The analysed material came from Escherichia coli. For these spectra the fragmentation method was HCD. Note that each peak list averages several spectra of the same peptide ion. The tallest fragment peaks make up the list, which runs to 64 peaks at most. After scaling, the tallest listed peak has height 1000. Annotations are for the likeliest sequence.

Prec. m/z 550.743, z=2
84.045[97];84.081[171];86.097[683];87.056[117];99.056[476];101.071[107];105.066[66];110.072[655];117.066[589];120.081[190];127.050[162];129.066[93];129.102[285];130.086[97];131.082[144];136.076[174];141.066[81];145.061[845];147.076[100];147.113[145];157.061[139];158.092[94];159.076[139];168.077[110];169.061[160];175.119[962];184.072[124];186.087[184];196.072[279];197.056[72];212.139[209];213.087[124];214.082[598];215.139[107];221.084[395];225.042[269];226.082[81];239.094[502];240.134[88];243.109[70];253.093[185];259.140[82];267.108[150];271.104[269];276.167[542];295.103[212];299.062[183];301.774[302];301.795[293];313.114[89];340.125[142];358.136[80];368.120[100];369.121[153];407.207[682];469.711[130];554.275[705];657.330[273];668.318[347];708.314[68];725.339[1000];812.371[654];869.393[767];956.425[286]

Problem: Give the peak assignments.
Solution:
immonium N	87.056
a2	117.066
immonium F	120.081
b2-H2O	127.050
b2	145.061
y1-NH3	158.092
y1	175.119
b3-H2O	214.082
y2-NH3	259.140
b4-H2O	271.104
y2	276.167
b5-H2O	358.136
y3	407.207
y9-H2O²⁺	469.711
y4	554.275
y5	668.318
y6-NH3	708.314
y6	725.339
y7	812.371
y8	869.393
y9	956.425

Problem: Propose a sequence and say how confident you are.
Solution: GSSGSGNFMTR - 99%

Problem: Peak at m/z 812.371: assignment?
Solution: That's y7 at m/z 812.371, in other words the last 7 residues (SGNFMTR), charge 1+.